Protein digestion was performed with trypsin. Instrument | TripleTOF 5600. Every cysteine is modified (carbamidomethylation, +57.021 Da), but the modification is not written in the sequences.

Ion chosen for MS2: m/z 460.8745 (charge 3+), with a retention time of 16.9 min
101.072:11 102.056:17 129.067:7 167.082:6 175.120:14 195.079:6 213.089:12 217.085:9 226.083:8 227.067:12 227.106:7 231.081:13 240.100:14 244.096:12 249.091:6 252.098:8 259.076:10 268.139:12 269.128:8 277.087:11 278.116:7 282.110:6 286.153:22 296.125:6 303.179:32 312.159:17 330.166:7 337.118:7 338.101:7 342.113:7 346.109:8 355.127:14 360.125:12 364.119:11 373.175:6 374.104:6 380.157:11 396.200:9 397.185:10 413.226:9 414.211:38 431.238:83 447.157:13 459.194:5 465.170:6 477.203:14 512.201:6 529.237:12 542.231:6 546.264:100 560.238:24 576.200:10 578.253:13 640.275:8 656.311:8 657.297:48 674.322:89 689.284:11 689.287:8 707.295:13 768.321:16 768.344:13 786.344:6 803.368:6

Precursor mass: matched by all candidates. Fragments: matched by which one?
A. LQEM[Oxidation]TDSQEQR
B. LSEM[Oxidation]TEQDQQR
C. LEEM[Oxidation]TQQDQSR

B. Looking at matched b and y ions, we get 2 for A, 10 for B and 1 for C.

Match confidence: confident
What each peak is:
  101.072 imm. Q
  102.056 imm. E
  175.120 y1
  217.085 internal-SE
  231.081 internal-M[Oxidation]T-H2O
  244.096 internal-QD
  249.091 internal-M[Oxidation]T
  259.076 internal-EM[Oxidation]-H2O
  277.087 internal-EM[Oxidation]
  286.153 y2-NH3
  303.179 y2
  312.159 b3-H2O
  330.166 b3
  346.109 internal-SEM[Oxidation]-H2O
  364.119 internal-SEM[Oxidation]
  413.226 y3-H2O
  414.211 y3-NH3
  431.238 y3
  459.194 b4-H2O
  465.170 internal-SEM[Oxidation]T
  477.203 b4
  529.237 y4-NH3
  546.264 y4
  560.238 b5-H2O
  578.253 b5
  656.311 y5-H2O
  657.297 y5-NH3
  674.322 y5
  689.284 b6-H2O
  707.295 b6
  786.344 y6-NH3
  803.368 y6